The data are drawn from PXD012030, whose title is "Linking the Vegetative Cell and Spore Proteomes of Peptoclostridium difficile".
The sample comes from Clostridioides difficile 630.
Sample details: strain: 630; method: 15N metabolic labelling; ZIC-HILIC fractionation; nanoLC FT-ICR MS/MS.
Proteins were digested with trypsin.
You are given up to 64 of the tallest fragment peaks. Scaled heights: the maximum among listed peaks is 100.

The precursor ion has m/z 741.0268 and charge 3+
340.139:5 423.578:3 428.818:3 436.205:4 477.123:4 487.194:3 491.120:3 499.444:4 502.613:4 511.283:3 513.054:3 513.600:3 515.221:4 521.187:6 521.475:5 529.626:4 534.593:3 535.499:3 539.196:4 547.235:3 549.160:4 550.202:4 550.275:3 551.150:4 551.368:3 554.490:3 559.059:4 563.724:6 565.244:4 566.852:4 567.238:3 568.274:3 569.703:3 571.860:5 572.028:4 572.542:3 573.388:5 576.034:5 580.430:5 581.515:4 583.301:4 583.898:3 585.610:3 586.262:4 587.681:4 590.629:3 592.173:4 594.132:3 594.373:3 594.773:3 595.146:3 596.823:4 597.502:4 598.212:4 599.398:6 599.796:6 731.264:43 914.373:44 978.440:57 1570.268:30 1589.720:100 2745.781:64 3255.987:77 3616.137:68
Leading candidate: TAVSEAVTNAIIHGYEEDSSK
Certainty: 60%
Other contenders: none
Precursor neutral mass: 2220.059 Da
Peaks accounted for: [(436.205, "y4"), (565.244, "y5"), (914.373, "y8"), (547.235, "y5-H2O")]